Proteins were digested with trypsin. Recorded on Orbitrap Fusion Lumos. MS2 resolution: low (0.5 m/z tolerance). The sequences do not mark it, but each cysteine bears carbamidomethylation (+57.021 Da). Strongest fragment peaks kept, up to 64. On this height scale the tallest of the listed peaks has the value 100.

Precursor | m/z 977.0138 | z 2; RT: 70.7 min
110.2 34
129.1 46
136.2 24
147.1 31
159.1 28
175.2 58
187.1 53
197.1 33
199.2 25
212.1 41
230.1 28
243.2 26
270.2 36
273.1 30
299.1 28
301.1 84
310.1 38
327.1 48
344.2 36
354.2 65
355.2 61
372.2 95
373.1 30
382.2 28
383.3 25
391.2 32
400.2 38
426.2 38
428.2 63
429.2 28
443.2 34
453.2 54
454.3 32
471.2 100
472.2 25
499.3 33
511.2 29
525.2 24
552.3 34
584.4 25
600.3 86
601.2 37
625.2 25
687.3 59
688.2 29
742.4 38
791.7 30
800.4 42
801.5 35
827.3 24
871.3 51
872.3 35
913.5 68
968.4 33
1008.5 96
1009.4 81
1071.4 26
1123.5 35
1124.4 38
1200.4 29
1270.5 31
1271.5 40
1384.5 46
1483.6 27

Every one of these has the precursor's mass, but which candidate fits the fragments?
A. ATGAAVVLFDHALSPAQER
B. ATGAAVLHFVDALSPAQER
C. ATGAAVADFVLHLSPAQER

The answer is A, ATGAAVVLFDHALSPAQER. Matched b and y fragment ions: 14 for A, 12 for B and 10 for C.

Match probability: 99%
Annotation: 471.2 (b(6)), 1008.5 (y(9)), 372.2 (b(5)), 600.3 (y(5)), 301.1 (b(4)), 354.2 (b(5)-H2O), 687.3 (y(6)), 175.2 (y(1)), 453.2 (b(6)-H2O), 871.3 (y(8)), 800.4 (y(7)), 212.1 (b(3)-H2O), 601.2 (y(5) M+1), 344.2 (a(5)), 1123.5 (y(10)), 872.3 (y(8) M+1), 552.3 (b(7)-H2O), 443.2 (a(6)), 110.2 (imm(H)), 1270.5 (y(11)), 373.1 (b(5) M+1), 791.7 (y(14)^2), 273.1 (a(4)), 688.2 (y(6) M+1), 230.1 (b(3)), 472.2 (b(6) M+1), 827.3 (y(15)^2)